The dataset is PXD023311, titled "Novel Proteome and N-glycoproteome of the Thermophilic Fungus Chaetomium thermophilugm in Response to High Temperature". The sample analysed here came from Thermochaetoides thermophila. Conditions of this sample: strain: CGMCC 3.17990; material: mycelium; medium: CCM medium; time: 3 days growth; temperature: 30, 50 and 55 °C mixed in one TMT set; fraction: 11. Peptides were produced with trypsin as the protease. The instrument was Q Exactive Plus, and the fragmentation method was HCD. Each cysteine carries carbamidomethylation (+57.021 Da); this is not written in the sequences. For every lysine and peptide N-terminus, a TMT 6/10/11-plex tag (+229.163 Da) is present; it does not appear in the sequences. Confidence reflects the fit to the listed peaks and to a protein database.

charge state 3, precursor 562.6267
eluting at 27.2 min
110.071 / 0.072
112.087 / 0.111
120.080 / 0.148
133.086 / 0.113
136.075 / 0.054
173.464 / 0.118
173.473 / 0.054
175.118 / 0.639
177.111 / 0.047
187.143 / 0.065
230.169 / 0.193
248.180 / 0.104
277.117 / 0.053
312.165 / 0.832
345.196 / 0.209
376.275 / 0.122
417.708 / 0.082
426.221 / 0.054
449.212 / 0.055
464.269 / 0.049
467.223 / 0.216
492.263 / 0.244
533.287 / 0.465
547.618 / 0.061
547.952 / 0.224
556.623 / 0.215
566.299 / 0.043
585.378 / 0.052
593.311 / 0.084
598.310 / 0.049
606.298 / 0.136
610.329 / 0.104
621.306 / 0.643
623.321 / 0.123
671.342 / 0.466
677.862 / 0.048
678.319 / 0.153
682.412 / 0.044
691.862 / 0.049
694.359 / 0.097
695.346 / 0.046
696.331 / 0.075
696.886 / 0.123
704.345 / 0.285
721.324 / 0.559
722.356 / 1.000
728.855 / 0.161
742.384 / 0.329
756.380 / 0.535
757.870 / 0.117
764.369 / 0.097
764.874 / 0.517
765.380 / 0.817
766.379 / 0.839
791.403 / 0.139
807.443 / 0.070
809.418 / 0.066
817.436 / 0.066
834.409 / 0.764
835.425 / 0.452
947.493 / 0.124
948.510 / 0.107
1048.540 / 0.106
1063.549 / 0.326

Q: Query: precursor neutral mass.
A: That works out to 1684.858 Da: (m/z − 1.00728) × 3.

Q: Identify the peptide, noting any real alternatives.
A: DFETILDRYER
Estimated confidence: 0.99

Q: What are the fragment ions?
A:
  175.118 y1
  467.223 y3
  623.321 y4
  312.165 y4^2
  426.221 y6^2
  533.287 y8^2
  671.342 y10^2
  345.196 b1
  492.263 b2
  621.306 b3
  722.356 b4
  1063.549 b7
  610.329 b8^2
  691.862 b9^2
  756.380 b10^2
  449.212 y3-H2O
  606.298 y4-NH3
  721.324 y5-NH3
  834.409 y6-NH3
  417.708 y6-NH3^2
  947.493 y7-NH3
  1048.540 y8-NH3
  704.345 b4-H2O
  464.269 a2
  593.311 a3
  694.359 a4
  556.623 precursor-H2O^3
  277.117 internal FE
  112.087 Imm-R-NH3
  120.080 Imm-F
  136.075 Imm-Y
  230.169 cleaved tag